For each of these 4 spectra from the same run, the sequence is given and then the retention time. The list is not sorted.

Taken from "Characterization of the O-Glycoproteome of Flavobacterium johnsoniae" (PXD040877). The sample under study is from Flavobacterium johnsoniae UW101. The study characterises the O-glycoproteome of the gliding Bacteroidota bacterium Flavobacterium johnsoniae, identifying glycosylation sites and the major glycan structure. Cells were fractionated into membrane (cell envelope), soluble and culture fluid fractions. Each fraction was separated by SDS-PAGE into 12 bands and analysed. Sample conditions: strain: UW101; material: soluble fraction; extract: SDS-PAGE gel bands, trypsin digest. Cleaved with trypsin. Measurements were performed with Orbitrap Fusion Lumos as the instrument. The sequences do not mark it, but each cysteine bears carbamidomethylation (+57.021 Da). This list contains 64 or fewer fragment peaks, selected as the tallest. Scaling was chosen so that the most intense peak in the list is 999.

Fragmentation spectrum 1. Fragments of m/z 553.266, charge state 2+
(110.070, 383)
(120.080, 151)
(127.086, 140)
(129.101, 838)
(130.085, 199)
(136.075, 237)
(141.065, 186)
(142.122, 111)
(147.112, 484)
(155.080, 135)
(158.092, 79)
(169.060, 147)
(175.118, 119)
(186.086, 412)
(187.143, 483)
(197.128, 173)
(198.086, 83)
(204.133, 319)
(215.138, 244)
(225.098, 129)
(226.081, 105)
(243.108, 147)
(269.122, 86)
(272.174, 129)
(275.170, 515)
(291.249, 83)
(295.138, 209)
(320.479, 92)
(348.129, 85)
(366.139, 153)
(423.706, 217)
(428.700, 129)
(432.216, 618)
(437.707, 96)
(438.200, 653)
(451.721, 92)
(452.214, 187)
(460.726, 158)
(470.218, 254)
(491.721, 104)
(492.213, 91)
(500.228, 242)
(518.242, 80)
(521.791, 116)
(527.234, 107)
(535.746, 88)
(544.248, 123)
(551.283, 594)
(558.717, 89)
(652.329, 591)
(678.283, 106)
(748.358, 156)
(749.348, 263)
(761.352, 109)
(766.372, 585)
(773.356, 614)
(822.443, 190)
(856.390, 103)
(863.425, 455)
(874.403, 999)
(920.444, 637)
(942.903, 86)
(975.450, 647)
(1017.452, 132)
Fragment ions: 147.112: y1, 204.133: y2, 275.170: y3, 438.200: y4, 551.283: y5, 652.329: y6, 766.372: y7, 863.425: y8, 432.216: y8^2+, 920.444: y9, 460.726: y9^2+, 186.086: b2, 243.108: b3, 129.101: y1-H2O, 130.085: y1-NH3, 748.358: y7-H2O, 749.348: y7-NH3, 423.706: y8-NH3^2+, 451.721: y9-H2O^2+, 452.214: y9-NH3^2+, 1017.452: y10-NH3, 169.060: b2-NH3, 225.098: b3-H2O, 226.081: b3-NH3, 158.092: a2, 127.086: int(GP-CO), 155.080: int(GP), 187.143: int(TL-CO), 197.128: int(TL-H2O), 215.138: int(TL), 269.122: int(NGP), 492.213: int(NTLM[Dioxidation])
Hits:
1) ANGPNTLM[Dioxidation]AGK - 0.90
tR = 20.9 min

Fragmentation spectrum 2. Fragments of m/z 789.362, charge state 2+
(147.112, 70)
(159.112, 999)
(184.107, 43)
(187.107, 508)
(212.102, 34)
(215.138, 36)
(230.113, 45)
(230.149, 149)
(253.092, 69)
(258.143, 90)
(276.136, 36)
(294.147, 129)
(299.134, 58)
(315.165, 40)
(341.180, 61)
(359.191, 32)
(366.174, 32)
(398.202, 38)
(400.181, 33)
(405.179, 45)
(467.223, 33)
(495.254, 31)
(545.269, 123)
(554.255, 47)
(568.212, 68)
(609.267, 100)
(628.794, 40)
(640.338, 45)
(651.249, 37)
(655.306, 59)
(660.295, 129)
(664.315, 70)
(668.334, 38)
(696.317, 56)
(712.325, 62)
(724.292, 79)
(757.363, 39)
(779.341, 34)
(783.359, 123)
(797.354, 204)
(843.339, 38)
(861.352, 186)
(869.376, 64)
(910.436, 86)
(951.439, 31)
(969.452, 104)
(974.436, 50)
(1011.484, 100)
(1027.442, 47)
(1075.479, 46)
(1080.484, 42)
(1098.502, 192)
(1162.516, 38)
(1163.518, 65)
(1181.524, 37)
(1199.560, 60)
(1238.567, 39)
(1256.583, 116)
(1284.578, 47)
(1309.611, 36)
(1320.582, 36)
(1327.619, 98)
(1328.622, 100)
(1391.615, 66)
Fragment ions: 147.112: y1, 294.147: y2, 609.267: y4, 724.292: y5, 861.352: y6, 974.436: y7, 1075.479: y8, 1162.516: y9, 1320.582: y11, 1391.615: y12, 696.317: y12^2+, 187.107: b2, 258.143: b3, 315.165: b4, 969.452: b10, 1284.578: b12, 276.136: y2-H2O, 359.191: y3-CH4SO, 405.179: y3-H2O, 545.269: y4-CH4SO, 660.295: y5-CH4SO, 797.354: y6-CH4SO, 843.339: y6-H2O, 910.436: y7-CH4SO, 1011.484: y8-CH4SO, 1199.560: y10-CH4SO, 1327.619: y12-CH4SO, 664.315: y12-CH4SO^2+, 398.202: b5-H2O, 159.112: a2, 230.149: a3, 1256.583: a12, 757.363: precursor-CH4SO^2+, 212.102: int(AGT-H2O), 215.138: int(TL), 230.113: int(AGT), 253.092: int(HD), 366.174: int(LHD), 467.223: int(TLHD), 568.212: int(HDWE), 1328.622: y12-CH4SO M+1
Hits:
1) SVAGTSTLHDWEM[Oxidation]K - 0.99
tR = 26.0 min

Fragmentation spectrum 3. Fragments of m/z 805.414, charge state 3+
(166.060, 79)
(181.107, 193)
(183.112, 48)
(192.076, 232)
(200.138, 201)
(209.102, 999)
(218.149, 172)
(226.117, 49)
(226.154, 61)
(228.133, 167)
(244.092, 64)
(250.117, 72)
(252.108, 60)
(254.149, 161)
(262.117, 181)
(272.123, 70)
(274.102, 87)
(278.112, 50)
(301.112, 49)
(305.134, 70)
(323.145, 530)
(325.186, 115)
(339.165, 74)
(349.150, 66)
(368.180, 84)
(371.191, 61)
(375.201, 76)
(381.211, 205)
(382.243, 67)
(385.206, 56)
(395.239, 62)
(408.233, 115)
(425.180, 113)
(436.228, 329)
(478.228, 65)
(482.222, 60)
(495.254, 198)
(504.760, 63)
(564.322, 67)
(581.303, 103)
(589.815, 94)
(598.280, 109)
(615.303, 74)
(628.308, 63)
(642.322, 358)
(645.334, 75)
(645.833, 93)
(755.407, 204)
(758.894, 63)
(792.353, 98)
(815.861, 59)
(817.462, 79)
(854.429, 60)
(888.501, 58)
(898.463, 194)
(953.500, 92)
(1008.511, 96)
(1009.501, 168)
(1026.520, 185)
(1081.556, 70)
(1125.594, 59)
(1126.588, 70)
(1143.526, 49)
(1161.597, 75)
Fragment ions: 218.149: y2, 381.211: y3, 495.254: y4, 642.322: y5, 755.407: y6, 898.463: y7, 1026.520: y8, 1125.594: y9, 209.102: b2, 323.145: b3, 436.228: b4, 564.322: b5, 817.462: b8, 888.501: b9, 1161.597: b12, 581.303: b12^2+, 645.334: b13^2+, 758.894: b15^2+, 200.138: y2-H2O, 478.228: y4-NH3, 1008.511: y8-H2O, 1009.501: y8-NH3, 504.760: y8-H2O^2+, 305.134: b3-H2O, 181.107: a2, 408.233: a4, 226.154: int(KP), 228.133: int(NI), 244.092: int(DQ), 250.117: int(NY-CO), 252.108: int(HN), 254.149: int(PGV), 262.117: int(FN), 272.123: int(QE[Methyl]), 274.102: int(TGD), 278.112: int(NY), 301.112: int(GDQ), 325.186: int(PGVA), 349.150: int(NYA), 371.191: int(VQE[Methyl]), 375.201: int(IFN), 382.243: int(KPGV), 385.206: int(QE[Methyl]I), 425.180: int(FNY), 645.833: b13^2+ M+1, 1126.588: y9 M+1
Hits:
1) AHNIKPGVATGDQVQE[Methyl]IFNYAK - 0.90
tR = 31.9 min

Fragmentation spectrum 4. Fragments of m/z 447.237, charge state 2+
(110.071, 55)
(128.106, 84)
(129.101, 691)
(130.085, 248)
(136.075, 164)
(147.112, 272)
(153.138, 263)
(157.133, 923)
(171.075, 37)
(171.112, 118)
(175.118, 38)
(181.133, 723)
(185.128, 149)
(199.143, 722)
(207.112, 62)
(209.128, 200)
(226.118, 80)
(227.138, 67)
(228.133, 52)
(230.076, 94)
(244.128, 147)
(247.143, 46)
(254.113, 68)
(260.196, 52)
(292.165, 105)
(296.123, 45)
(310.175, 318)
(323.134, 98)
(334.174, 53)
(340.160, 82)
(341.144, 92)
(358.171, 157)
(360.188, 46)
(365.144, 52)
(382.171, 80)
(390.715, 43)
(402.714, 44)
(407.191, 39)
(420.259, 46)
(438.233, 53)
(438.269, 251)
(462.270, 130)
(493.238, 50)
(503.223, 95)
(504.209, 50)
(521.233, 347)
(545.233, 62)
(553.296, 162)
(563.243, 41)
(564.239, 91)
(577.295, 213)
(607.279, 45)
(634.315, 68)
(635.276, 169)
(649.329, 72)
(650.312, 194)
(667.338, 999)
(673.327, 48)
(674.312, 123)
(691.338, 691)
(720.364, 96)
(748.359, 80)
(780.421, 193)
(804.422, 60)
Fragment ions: 147.112: y1, 310.175: y2, 438.269: y3, 553.296: y4, 667.338: y5, 334.174: y5^2+, 780.421: y6, 390.715: y6^2+, 227.138: b2, 129.101: y1-H2O, 130.085: y1-NH3, 292.165: y2-H2O, 420.259: y3-H2O, 649.329: y5-H2O, 650.312: y5-NH3, 209.128: b2-H2O, 199.143: a2, 438.233: precursor-H2O^2+, 358.171: int(NDK), 407.191: int(DKY), 521.233: int(NDKY), 136.075: immonium Y
Hits:
1) [Acetyl]-ALNDKYK - 0.85
tR = 20.6 min